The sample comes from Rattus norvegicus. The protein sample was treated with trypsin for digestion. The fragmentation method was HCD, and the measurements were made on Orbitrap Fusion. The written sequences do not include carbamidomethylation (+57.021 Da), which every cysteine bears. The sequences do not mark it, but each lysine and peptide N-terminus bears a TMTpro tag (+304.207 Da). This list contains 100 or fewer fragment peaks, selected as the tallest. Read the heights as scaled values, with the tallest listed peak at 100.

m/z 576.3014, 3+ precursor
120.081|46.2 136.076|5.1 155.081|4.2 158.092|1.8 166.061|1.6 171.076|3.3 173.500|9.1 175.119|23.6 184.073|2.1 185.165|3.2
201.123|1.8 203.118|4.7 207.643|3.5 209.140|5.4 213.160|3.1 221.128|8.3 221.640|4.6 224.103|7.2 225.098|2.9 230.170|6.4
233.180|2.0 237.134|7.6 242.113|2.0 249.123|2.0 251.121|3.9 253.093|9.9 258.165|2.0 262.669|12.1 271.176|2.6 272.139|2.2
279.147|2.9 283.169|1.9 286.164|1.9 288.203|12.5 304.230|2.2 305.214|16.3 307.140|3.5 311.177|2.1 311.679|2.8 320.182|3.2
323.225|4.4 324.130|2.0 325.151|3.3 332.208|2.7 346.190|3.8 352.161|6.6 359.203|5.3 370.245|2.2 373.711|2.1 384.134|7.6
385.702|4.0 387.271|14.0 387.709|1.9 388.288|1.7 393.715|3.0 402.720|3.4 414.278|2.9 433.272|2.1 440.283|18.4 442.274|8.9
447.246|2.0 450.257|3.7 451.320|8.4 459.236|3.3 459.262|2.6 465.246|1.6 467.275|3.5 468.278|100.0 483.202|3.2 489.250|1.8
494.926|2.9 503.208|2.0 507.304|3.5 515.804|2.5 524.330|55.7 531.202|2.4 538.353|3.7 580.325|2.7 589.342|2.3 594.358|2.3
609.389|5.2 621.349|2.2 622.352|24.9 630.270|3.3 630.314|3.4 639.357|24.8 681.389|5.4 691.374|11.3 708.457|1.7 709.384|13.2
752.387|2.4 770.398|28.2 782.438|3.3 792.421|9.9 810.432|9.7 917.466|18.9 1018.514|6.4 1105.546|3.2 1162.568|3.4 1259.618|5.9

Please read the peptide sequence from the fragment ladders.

The precursor ion (m/z 576.3014, charge 3+) has a neutral mass of 1725.882 Da.

The y series is read from the C-terminus and starts from water plus a proton (19.018):
y1 175.119: +156.101 = R
y2 288.203: +113.084 = L/I
y3 387.271: +99.068 = V
y4 524.330: +137.059 = H
y5 639.357: +115.027 = D
y6 770.398: +131.041 = M
y7 917.466: +147.068 = F
y8 1018.514: +101.048 = T
y9 1105.546: +87.032 = S
y10 1162.568: +57.022 = G
y11 1259.618: +97.050 = P
Delta mass, final y ion to intact peptide (MH+): 467.27 = Y with the terminal +304.21

b-ion ladder, read starting at the N-terminus, from a single proton (1.007):
b1 468.278: +467.271 = Y with the terminal +304.21
b3 622.352: +154.074 = a gap, perhaps G + P
b4 709.384: +87.032 = S
b5 810.432: +101.048 = T

Spectrum assigned to YPGSTFMDHVLR (calc. 1725.883 Da). The masses do not tell L from I, so that choice is not read from the ladders.

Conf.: 0.99
Fragment ions: 120.081 is imm(F); 136.076 is imm(Y); 155.081 is PG internal; 158.092 is y1-NH3; 175.119 is y1; 185.165 is VL-CO internal; 209.140 is HV-CO internal; 213.160 is VL internal; 221.128 is TF-CO internal; 224.103 is PGS-H2O internal; 225.098 is DH-CO internal; 237.134 is HV internal; 242.113 is PGS internal; 249.123 is TF internal; 253.093 is DH internal; 262.669 is y4^2; 271.176 is y2-NH3; 288.203 is y2; 305.214 is tag ion; 311.177 is y5-H2O^2; 320.182 is y5^2; 352.161 is DHV internal; 370.245 is y3-NH3; 384.134 is MDH internal; 385.702 is y6^2; 387.271 is y3; 440.283 is a1; 459.236 is y7^2; 465.246 is DHVL internal; 468.278 is b1; 483.202 is MDHV internal; 507.304 is y4-NH3; 524.330 is y4; 531.202 is FMDH internal; 594.358 is a3; 621.349 is y5-H2O; 622.352 is b3; 630.314 is y11^2; 639.357 is y5; 681.389 is a4; 691.374 is b4-H2O; 709.384 is b4; 752.387 is y6-H2O; 770.398 is y6; 782.438 is a5; 792.421 is b5-H2O; 810.432 is b5; 917.466 is y7; 1018.514 is y8; 1105.546 is y9; 1162.568 is y10; 1259.618 is y11